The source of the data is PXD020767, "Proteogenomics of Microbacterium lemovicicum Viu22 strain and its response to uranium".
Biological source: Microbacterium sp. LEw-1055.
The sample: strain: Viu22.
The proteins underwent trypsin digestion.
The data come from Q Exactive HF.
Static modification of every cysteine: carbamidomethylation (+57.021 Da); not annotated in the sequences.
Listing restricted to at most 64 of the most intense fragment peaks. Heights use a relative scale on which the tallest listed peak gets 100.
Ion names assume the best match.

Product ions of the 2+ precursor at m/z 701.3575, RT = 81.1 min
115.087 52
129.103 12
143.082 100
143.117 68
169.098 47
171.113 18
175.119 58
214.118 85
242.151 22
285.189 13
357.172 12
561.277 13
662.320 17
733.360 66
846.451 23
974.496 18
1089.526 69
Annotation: y1 +R 175.12; y4 +WAE 561.28; y5 +T 662.32; y6 +A 733.36; y7 +L 846.45; y8 +Q 974.50; y9 +D 1089.53; b2 +AA 143.08; b3 +A 214.12; a2 115.09; internal-AV-CO 143.12; internal-AV 171.11; internal-QL 242.15
Candidate: AAAVDQLATWAER
Assignment confidence: 99%
Lower-ranked matches: nothing close
Modifications: none
Precursor error: -3.1 ppm
Explained intensity: 88%
Neutral mass: 1400.700 Da